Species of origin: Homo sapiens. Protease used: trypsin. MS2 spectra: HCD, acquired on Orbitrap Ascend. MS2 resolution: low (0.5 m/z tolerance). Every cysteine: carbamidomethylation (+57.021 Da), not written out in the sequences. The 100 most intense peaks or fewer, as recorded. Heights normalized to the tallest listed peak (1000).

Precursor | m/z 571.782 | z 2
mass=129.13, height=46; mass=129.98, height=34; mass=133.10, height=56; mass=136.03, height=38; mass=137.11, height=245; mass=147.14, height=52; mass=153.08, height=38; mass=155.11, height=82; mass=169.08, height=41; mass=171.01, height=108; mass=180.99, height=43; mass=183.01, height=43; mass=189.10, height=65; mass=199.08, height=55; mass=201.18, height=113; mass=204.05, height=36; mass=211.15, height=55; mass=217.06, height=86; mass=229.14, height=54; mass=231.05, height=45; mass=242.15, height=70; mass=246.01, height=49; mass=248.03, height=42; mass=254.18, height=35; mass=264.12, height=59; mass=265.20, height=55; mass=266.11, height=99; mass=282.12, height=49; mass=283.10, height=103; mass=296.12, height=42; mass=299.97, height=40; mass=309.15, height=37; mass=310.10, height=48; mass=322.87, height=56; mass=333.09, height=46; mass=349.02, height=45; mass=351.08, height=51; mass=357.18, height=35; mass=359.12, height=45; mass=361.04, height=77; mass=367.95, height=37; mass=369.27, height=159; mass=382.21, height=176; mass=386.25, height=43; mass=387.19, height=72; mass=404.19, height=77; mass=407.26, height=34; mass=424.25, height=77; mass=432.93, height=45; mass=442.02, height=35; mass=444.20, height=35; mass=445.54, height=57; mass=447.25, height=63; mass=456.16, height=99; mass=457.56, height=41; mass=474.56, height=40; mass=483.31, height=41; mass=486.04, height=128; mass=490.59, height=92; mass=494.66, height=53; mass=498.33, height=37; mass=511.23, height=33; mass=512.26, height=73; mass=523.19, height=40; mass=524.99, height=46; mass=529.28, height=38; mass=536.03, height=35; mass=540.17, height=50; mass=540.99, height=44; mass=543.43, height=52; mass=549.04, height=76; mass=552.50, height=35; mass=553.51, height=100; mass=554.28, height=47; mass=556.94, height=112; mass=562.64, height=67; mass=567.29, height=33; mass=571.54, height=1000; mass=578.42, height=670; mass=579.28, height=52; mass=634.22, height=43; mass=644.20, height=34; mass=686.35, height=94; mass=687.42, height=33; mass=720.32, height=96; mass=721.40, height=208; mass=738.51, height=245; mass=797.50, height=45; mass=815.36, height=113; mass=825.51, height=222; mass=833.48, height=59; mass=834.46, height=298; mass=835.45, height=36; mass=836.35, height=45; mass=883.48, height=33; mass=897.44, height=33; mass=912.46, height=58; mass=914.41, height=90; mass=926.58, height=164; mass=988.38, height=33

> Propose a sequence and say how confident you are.
ESTSCPVVQK(+8)
Estimated probability: 0.99
Not ruled out: none

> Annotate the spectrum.
137.11 (y1-H2O); 155.11 (y1); 189.10 (a2); 199.08 (b2-H2O); 217.06 (b2); 266.11 (y2-NH3); 283.10 (y2); 382.21 (y3); 387.19 (b4-H2O); 562.64 (parent-H2O^2); 578.42 (y5); 579.28 (y5 13C); 644.20 (b6-H2O); 721.40 (y6-NH3); 738.51 (y6); 825.51 (y7); 926.58 (y8); 988.38 (b9)

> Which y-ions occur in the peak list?
y1, y2, y3, y5, y6, y7 and y8.

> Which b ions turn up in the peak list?
b2 and b9.

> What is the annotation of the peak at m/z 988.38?
Ion: b9. m/z: 988.38. Corresponds to the first 9 residues (ESTSCPVVQ), charge 1+.